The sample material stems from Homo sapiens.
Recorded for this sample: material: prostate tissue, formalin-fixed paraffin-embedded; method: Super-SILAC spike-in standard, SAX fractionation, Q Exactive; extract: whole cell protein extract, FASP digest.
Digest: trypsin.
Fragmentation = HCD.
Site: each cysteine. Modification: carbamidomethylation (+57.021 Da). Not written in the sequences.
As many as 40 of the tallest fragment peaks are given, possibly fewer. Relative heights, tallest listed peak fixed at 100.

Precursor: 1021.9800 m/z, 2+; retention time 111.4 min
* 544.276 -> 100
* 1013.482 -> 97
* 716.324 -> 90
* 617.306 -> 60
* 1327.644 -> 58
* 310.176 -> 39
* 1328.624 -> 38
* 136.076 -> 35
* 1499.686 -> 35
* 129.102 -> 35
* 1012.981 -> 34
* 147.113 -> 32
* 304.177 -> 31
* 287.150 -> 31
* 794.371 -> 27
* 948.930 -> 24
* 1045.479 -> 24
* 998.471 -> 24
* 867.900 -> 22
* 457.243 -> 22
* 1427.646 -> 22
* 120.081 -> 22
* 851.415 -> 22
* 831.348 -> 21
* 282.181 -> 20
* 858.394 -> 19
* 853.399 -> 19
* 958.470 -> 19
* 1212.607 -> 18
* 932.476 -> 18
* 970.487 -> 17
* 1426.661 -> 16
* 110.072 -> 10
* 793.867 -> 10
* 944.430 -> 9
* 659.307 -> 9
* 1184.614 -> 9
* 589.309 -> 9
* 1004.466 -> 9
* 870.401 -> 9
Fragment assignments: y1 +K (147.113) | y2 +Y (310.176) | y3 +F (457.243) | y4 +S (544.276) | y5 +N(deam) (659.307) | y6 +G (716.324) | y7 +D (831.348) | y8 +L (944.430) | y9 +T (1045.479) | y12 +PHF (1426.661) | y15^2 +PSE (870.401) | b2 +FR (304.177) | b5 +PSE (617.306) | b7 +PH (851.415) | b8 +F (998.471) | b10 +TL (1212.607) | b11 +D (1327.644) | b13 +GN(deam) (1499.686) | b14^2 +S (793.867) | b16^2 +FY (948.930) | y1-18 (129.102) | b2-17 (287.150) | b15-18^2 (858.394) | a5 (589.309) | a8 (970.487) | a10 (1184.614) | prec-18^2 (1012.981) | prec-17^2 (1013.482) | imm H (110.072) | imm F (120.081) | imm Y (136.076)
ID: FRPSEPHFTLDGN(deam)SFYK
Confidence: 0.99
Close rivals: none in contention
Modified residues: deamidation on N13; Precursor mass error: -3.9 ppm; Cleavages seen: 12 of 16; From protein: Dipeptidyl peptidase 4 (DPP4, P27487); Protein's organism: Homo sapiens; Observed mass: 2041.945 Da